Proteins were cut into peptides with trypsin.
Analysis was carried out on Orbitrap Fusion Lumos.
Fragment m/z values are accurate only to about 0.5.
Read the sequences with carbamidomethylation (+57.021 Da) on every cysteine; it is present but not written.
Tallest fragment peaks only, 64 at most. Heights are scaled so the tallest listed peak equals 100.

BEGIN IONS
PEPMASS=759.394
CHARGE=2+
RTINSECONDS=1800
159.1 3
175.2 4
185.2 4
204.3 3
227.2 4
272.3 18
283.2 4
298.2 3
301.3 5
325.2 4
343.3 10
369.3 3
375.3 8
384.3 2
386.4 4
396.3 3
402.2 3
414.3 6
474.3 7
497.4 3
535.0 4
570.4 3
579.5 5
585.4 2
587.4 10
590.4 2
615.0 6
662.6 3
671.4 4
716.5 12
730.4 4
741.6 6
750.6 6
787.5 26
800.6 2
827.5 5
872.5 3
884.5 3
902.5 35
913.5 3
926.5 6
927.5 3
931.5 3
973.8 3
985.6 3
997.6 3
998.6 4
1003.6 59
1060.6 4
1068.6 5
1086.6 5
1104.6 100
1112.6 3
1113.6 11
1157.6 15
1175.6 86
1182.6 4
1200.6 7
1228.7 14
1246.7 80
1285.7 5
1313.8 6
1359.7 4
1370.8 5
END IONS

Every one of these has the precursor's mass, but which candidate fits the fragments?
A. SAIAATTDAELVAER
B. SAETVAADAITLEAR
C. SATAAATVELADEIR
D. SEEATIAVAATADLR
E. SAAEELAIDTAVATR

Option A, SAIAATTDAELVAER. Matched b and y ions stand at 17 for A, 4 for B, 5 for C, 3 for D and 3 for E.

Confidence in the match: 99%
Ions assigned:
| m/z | ion |
|---|---|
| 175.2 | y1 |
| 375.3 | y3 |
| 474.3 | y4 |
| 587.4 | y5 |
| 716.5 | y6 |
| 787.5 | y7 |
| 902.5 | y8 |
| 1003.6 | y9 |
| 1104.6 | y10 |
| 1175.6 | y11 |
| 1246.7 | y12 |
| 1359.7 | y13 |
| 159.1 | b2 |
| 272.3 | b3 |
| 343.3 | b4 |
| 414.3 | b5 |
| 931.5 | b10 |
| 570.4 | y5-NH3 |
| 884.5 | y8-H2O |
| 985.6 | y9-H2O |
| 1086.6 | y10-H2O |
| 1157.6 | y11-H2O |
| 1228.7 | y12-H2O |
| 325.2 | b4-H2O |
| 396.3 | b5-H2O |
| 497.4 | b6-H2O |
| 913.5 | b10-H2O |
| 386.4 | a5 |
| 750.6 | parent-H2O(2+) |